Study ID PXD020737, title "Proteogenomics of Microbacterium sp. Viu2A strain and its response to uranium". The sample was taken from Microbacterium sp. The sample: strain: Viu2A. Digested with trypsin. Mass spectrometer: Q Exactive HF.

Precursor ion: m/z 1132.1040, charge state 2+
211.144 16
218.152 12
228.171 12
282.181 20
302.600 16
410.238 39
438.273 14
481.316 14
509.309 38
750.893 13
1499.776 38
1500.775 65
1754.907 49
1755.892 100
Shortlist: {"VGAPLAPGTPGPVEGADEVIAFAK": "low"}
Measured neutral mass: 2262.193 Da
Peak identities: [(218.152, "y2"), (282.181, "int APL"), (438.273, "b5"), (481.316, "a6"), (509.309, "b6"), (1499.776, "y15"), (1500.775, "y15 iso1"), (1754.907, "y18")]